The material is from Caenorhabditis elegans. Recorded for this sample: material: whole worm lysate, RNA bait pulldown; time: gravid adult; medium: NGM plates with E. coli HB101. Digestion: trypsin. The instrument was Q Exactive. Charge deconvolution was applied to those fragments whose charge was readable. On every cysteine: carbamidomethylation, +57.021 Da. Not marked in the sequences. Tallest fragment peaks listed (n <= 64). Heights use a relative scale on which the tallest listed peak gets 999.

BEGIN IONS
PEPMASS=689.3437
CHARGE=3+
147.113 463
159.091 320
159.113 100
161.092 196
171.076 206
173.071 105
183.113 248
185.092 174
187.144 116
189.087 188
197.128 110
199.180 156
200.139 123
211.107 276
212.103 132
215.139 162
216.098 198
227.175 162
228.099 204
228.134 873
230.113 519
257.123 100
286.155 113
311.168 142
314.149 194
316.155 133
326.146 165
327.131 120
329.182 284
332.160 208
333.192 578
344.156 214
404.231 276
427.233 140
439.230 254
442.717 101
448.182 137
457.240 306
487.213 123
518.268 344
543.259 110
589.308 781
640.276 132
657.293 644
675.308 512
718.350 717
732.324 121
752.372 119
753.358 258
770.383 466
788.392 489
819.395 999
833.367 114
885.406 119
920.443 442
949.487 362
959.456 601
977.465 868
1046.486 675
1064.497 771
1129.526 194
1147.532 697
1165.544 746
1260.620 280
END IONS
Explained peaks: 147.113 [y1], 159.091 [W immonium], 161.092 [int(TS-CO)], 171.076 [int(TS-H2O)], 187.144 [int(LT-CO)], 189.087 [int(TS)], 197.128 [int(LT-H2O)], 199.180 [int(LL-CO)], 200.139 [a2], 211.107 [b2-NH3], 212.103 [int(TQ-H2O)], 215.139 [int(LT)], 216.098 [int(NT)], 227.175 [int(LL)], 228.134 [b2], 230.113 [int(TQ)], 257.123 [int(ANA)], 311.168 [b3-H2O], 326.146 [int(NTQ-H2O)], 329.182 [b3], 332.160 [int(W(+31.99)L)], 333.192 [y2], 344.156 [int(NTQ)], 404.231 [y3], 439.230 [b4-H2O], 448.182 [int(TQW(+31.99))], 457.240 [b4], 518.268 [y4], 589.308 [y5], 657.293 [b5-H2O], 675.308 [b5], 718.350 [y6], 770.383 [b6-H2O], 788.392 [b6], 819.395 [y7], 920.443 [y8], 959.456 [y9-H2O], 977.465 [y9], 1046.486 [y10-H2O], 1064.497 [y10], 1147.532 [y11-H2O], 1165.544 [y11], 1260.620 [y12-H2O]
Best hit: INTQW(+31.99)LLTSGTTEANAWK
Reliability: probable
Formula: C91H140N24O31
Precursor error: -1.1 ppm
Cleavages seen: 16 of 17
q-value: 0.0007
Taxon: Streptomyces avidinii